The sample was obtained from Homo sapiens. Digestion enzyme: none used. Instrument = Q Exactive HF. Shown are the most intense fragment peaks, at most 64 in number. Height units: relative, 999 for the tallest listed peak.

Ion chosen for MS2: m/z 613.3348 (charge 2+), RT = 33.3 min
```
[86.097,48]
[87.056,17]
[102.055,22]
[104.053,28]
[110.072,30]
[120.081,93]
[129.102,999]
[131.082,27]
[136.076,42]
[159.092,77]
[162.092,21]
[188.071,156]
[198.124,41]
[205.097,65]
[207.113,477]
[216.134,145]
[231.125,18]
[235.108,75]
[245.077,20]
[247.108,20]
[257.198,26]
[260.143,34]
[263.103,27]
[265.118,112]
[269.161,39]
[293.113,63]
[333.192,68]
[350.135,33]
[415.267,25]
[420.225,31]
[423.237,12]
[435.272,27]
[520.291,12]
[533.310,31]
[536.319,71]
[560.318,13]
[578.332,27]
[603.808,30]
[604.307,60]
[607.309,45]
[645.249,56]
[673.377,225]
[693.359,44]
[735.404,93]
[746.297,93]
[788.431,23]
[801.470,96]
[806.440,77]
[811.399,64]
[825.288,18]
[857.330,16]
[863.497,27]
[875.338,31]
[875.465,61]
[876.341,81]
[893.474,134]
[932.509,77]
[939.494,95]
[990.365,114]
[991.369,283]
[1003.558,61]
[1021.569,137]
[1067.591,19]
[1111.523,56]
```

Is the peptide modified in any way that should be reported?
No modification to report.

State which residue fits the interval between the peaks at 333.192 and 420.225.
Here the gap is 87.033, a match for serine (S) with its residue mass of 87.032.

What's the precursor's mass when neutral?
Mass (neutral) 1224.655 Da, computed as (m/z − 1.00728) × 2.

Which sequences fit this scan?
GTKKYDLSKW 99%

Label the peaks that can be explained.
- 86.097: immonium L/I
- 131.082: a2
- 136.076: immonium Y
- 159.092: immonium W
- 205.097: y1
- 269.161: b3-H2O
- 333.192: y2
- 415.267: b4
- 420.225: y3
- 533.310: y4
- 560.318: b5-H2O
- 578.332: b5
- 693.359: b6
- 788.431: b7-H2O
- 806.440: b7
- 811.399: y6
- 875.465: b8-H2O
- 893.474: b8
- 939.494: y7
- 1003.558: b9-H2O
- 1021.569: b9
- 1067.591: y8
Probable second peptide in the scan: EYMKHTRLF [z=2] - b2 293.113, y3 435.272, y4 536.319, y5 673.377, y6 801.470, y7 932.509